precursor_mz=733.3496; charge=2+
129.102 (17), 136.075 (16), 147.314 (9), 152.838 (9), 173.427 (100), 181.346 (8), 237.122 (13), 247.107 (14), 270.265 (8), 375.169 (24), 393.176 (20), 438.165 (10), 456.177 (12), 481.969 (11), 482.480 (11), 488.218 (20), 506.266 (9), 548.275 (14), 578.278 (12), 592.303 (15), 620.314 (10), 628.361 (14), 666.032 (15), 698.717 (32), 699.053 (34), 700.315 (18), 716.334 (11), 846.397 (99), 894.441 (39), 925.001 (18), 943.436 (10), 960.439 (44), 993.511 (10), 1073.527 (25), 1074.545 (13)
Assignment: YTQLNPNSASQDK
Chance of being right: 90%
Elemental formula: C61H96N18O24; Mass error: +0.1 ppm; Share of listed intensity explained: 41%; Bonds covered: 5 of 12; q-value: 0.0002; Protein: Stage 0 sporulation protein A homolog (WMQ36_06570, A0ABV1D2L4); Location: 121-133; Protein's organism: Enterocloster hominis; Measured neutral mass: 1464.685 Da
Assignments: 548.275 y5; 375.169 y7²⁺; 846.397 y8; 960.439 y9; 1073.527 y10; 393.176 b3; 506.266 b4; 620.314 b5; 129.102 y1-H2O; 247.107 b2-H2O; 237.122 a2; 136.075 Y immonium

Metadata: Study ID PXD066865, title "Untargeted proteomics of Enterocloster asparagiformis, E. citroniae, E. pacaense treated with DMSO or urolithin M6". Recorded for this sample: material: cell lysate; treatment: vehicle (DMSO); time: 4 h. Cleavage enzyme: trypsin. The measurements were made on Orbitrap Fusion.